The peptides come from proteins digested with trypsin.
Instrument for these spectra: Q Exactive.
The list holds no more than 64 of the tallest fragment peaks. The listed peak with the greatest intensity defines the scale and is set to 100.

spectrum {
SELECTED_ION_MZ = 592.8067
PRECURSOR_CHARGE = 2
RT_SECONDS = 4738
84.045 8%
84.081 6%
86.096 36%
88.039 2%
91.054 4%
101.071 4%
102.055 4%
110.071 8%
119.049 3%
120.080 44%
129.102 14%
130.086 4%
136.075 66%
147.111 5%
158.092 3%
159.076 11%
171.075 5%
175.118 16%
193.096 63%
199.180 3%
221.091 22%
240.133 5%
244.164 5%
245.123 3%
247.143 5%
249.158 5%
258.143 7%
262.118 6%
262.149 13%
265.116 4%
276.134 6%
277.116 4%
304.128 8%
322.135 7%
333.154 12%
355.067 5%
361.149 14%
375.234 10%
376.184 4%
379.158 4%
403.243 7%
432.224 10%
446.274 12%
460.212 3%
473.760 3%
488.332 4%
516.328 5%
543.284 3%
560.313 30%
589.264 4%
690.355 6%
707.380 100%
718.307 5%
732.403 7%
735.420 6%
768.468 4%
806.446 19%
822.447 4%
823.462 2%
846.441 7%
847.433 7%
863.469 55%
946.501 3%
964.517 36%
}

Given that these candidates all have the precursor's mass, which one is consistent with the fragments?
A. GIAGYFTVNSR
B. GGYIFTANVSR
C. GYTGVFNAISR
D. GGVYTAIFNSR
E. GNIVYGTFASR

C fits best.

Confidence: very high
Assigned peaks:
y6 707.38
immonium Y 136.08
a2 193.10
y8 863.47
immonium F 120.08
immonium L/I 86.10
y9 964.52
y5 560.31
b2 221.09
y7 806.45
y1 175.12
b4-H2O 361.15
y2 262.15
int. FNA 333.15
y4 446.27
int. TG 159.08
y3 375.23
int. VFNA 432.22
b3-H2O 304.13
b3 322.14
int. TGV 258.14
y8-NH3 846.44
int. FN 262.12
y6-NH3 690.36
int. TGV-H2O 240.13
int. VF 247.14
int. YT 265.12
b4 379.16
y5-NH3 543.28
y1-NH3 158.09
y9-H2O 946.50
y2-NH3 245.12
b5-H2O 460.21
y9-H2O 2+ 473.76